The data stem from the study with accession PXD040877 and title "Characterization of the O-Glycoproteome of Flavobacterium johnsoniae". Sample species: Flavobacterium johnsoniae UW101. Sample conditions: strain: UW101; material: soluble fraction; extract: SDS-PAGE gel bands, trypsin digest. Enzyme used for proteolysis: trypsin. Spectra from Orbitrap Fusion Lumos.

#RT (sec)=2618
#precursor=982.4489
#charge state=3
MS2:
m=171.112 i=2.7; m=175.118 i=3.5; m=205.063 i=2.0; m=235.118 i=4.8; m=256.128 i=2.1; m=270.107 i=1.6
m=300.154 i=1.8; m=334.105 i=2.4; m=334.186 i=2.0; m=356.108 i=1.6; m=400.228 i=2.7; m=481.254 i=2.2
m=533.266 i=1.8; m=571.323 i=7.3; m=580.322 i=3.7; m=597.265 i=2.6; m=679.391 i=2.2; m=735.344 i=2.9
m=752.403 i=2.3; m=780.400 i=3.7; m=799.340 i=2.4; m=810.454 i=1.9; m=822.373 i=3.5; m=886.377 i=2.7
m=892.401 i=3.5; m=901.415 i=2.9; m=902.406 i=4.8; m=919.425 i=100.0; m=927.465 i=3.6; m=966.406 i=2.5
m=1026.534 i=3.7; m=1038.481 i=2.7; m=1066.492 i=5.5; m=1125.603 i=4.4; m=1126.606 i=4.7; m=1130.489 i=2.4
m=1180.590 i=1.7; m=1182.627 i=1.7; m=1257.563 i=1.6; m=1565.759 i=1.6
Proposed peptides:
1) GLEFPHVFVVGM(ox)EEDLFPSAMSM(ox)STR [good]
2) GLEFPHVFVVGM(ox)EEDLFPSAM(ox)SMSTR [speculative]
Modified residues: oxidation on M12 and oxidation on M23
Chemical formula: C130H197N31O41S3
Calculated mass: 2944.3445 Da
Explained intensity: 74%
Cleavages seen: 12 of 25
Protein match: DNA 3'-5' helicase (Fjoh_2924, A5FFS5)
Residues: 573-598
Taxon: Flavobacterium johnsoniae
Order not fixed by the main ion series: G1-L2, F4-V7, M12-L16, F17-P18, A20-M21, S22-T25
Marked peaks, taking the likeliest candidate: 175.118 is y1 | 597.265 is y5 | 799.340 is y7 | 886.377 is y8 | 1130.489 is y10 | 171.112 is b2 | 300.154 is b3 | 780.400 is b7 | 927.465 is b8 | 1026.534 is b9 | 1125.603 is b10 | 1182.627 is b11 | 533.266 is y5-CH4SO | 735.344 is y7-CH4SO | 822.373 is y8-CH4SO | 919.425 is y9-CH4SO | 966.406 is y9-NH3 | 1066.492 is y10-CH4SO | 752.403 is a7 | 1126.606 is b10 isotope